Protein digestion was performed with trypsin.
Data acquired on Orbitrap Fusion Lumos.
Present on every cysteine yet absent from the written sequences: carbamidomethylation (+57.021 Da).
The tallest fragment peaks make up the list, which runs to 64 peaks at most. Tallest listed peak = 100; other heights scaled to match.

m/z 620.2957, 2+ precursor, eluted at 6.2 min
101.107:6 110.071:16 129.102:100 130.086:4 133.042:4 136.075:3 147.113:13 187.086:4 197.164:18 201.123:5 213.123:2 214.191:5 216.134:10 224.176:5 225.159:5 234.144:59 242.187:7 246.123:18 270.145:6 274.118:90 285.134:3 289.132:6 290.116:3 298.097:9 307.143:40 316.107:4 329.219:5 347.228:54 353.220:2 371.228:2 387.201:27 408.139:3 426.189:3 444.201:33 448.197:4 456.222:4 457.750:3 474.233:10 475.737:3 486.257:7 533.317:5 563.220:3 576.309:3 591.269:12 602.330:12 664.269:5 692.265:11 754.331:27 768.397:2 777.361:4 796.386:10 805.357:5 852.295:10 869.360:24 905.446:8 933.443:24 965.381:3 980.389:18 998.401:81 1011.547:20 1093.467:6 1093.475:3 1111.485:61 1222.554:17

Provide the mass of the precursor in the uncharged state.
First m/z − 1.00728, then × 2: 1238.577 Da.

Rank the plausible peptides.
KIEDYFHCK
Estimated probability: 0.99

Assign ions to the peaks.
101.107 is a(1) | 110.071 is imm H | 129.102 is y(1)-18 | 130.086 is y(1)-17 | 133.042 is imm C(cam) | 136.075 is imm Y | 147.113 is y(1) | 214.191 is a(2) | 224.176 is b(2)-18 | 225.159 is b(2)-17 | 242.187 is b(2) | 285.134 is FH internal | 289.132 is y(2)-18 | 290.116 is y(2)-17 | 298.097 is HC internal | 307.143 is y(2) | 353.220 is b(3)-18 | 371.228 is b(3) | 408.139 is EDY internal | 426.189 is y(3)-18 | 444.201 is y(3) | 448.197 is YFH internal | 486.257 is b(4) | 563.220 is DYFH internal | 591.269 is y(4) | 754.331 is y(5) | 796.386 is b(6) | 869.360 is y(6) | 905.446 is a(7) | 933.443 is b(7) | 980.389 is y(7)-18 | 998.401 is y(7) | 1093.475 is b(8) | 1111.485 is y(8)

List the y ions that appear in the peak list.
y1, y2, y3, y4, y5, y6, y7 and y8.

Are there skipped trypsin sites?
1; cleavage was missed after K1.

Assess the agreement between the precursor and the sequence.
Calculated m/z 620.2950 implies an error of +1.2 ppm.